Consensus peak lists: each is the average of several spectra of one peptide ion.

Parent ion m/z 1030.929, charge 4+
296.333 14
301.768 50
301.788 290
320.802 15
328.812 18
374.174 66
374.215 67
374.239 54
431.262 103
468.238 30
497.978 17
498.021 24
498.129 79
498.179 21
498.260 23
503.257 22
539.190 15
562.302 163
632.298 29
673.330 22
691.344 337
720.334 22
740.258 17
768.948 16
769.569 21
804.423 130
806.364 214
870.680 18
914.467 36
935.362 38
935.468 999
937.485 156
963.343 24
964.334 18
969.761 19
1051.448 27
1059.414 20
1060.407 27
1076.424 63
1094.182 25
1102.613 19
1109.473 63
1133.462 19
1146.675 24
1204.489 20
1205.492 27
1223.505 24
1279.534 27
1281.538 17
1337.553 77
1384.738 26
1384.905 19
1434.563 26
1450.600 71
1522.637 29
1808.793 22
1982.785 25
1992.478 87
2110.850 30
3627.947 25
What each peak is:
m/z 374.22: y3
m/z 503.26: y4
m/z 632.30: y5
m/z 806.36: y7
m/z 1051.45: y9
m/z 1279.53: y12
m/z 1450.60: y14
m/z 1205.49: y11-NH3
Top hit: AIAAC[Carbamidomethyl]SSNKNASNDGSEGM[Oxidation]LGAGTGM[Oxidation]DANGGNGNMSSEEQAR
Probability: 0.60

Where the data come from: Biological source: Escherichia coli. The technique used to fragment the peptides was HCD.